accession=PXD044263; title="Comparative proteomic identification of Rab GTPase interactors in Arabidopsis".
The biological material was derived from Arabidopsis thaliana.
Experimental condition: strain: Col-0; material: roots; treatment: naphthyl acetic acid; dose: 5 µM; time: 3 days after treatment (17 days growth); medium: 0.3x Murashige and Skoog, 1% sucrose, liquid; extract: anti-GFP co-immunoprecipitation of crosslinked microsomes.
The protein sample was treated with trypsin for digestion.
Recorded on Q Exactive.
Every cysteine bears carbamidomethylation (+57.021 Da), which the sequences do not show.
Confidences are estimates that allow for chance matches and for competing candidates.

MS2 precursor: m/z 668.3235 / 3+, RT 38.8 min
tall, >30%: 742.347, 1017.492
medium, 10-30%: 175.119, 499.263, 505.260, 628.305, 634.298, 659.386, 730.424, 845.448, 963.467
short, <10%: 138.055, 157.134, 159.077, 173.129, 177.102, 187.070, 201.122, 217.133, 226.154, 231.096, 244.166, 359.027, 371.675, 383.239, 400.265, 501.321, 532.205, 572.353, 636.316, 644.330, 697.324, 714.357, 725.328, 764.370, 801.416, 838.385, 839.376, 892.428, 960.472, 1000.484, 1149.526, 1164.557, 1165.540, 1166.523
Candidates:
1) LRGGDENPFGDDASATPKR, 0.99
Molecular formula: C83H131N27O31
Calculated mass: 2001.9504 Da
Mass error: -0.9 ppm
Matched intensity: 70%
Backbone bonds with an ion: 13 of 18
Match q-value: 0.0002
Neutral mass: 2001.949 Da
Order not fixed by the main ion series: L1-D5, P17-K18
Ion assignments:
y1+ +R	175.119
y3+ +PK	400.265
y4+ +T	501.321
y5+ +A	572.353
y6+ +S	659.386
y7+ +A	730.424
y8+ +D	845.448
y9+ +D	960.472
y10+ +G	1017.492
y11+ +F	1164.557
b5+	499.263
b6+ +E	628.305
b7+ +N	742.347
b7++	371.675
y3-NH3+	383.239
y10-NH3+	1000.484
b7-NH3+	725.328
a7+	714.357
internal-AS	159.077
internal-DA	187.070
internal-PK	226.154
internal-PFGDD	532.205